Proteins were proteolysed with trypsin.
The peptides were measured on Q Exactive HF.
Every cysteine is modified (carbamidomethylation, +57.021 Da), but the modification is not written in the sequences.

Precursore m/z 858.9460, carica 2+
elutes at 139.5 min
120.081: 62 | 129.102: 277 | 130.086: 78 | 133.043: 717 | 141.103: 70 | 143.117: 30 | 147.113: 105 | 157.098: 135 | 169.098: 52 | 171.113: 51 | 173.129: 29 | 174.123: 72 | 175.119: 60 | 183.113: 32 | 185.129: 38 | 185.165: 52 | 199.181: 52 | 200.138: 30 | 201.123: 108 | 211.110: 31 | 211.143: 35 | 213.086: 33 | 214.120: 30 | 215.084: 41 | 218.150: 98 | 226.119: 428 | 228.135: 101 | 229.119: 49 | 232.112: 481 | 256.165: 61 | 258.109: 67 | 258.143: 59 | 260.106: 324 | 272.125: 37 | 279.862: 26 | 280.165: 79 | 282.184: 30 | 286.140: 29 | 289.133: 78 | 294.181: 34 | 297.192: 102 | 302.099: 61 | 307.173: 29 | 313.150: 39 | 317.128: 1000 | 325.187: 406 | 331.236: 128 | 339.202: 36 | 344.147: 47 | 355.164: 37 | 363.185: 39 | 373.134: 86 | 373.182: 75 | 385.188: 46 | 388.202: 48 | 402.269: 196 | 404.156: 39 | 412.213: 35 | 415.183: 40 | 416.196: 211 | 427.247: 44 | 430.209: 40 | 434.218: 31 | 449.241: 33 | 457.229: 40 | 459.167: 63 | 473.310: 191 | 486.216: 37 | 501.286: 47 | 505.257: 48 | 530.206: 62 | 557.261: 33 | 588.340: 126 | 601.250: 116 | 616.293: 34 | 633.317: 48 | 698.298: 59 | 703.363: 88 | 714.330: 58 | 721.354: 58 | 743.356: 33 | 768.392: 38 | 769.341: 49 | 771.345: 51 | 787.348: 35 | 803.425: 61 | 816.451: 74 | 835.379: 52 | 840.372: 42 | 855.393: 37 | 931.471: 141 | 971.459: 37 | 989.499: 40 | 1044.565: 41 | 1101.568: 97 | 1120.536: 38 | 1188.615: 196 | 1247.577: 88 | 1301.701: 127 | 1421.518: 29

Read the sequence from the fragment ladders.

With a charge of 2+, the precursor at m/z 858.9460 amounts to 1715.877 Da as a neutral molecule.

With water plus a proton (19.018) as the starting point, the y ladder from the C-terminus reads:
y1 147.113: +128.095 = K
y2 218.150: +71.037 = A
y3 331.236: +113.086 = L/I
y4 402.269: +71.033 = A
y5 473.310: +71.041 = A
y6 588.340: +115.030 = D
y7 703.363: +115.023 = D
y8 816.451: +113.088 = L/I
y9 931.471: +115.020 = D
y10 1044.565: +113.094 = L/I
y11 1101.568: +57.003 = G
y12 1188.615: +87.047 = S
y13 1301.701: +113.086 = L/I
Subtracting the last y ion from MH+: 415.18 = an unassigned stretch

b series, N-terminal end first, starting from the mass of a proton (1.007):
b? 157.098: +156.091 = possibly R, or G + V (order not shown)
b? 317.128: +160.030 = C(+57.02)
b? 416.196: +99.068 = V

The steps fix [156.091 Da]CVLSGLDLDDAALAK, where a mass stands for residues that they leave open. L is written for L/I.

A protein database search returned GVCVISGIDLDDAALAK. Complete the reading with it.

GV weighs 156.090, for the gap of 156.091.
Whole peptide: calculated 1715.876 Da, measured 1715.877.

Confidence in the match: near certain, 99%
Fragment matches: 147.113 (y1) | 218.150 (y2) | 331.236 (y3) | 402.269 (y4) | 473.310 (y5) | 588.340 (y6) | 703.363 (y7) | 816.451 (y8) | 931.471 (y9) | 1044.565 (y10) | 1101.568 (y11) | 1188.615 (y12) | 1301.701 (y13) | 157.098 (b2) | 317.128 (b3) | 416.196 (b4) | 130.086 (y1-NH3) | 200.138 (y2-H2O) | 201.123 (y2-NH3) | 457.229 (y9-H2O(2+)) | 129.102 (a2) | 289.133 (a3) | 388.202 (a4) | 256.165 (internal AAL) | 258.109 (internal DAA) | 258.143 (internal ISG) | 286.140 (internal GID) | 302.099 (internal DDA) | 344.147 (internal DLD) | 373.134 (internal DDAA) | 415.183 (internal LDDA) | 133.043 (Imm-C(cam))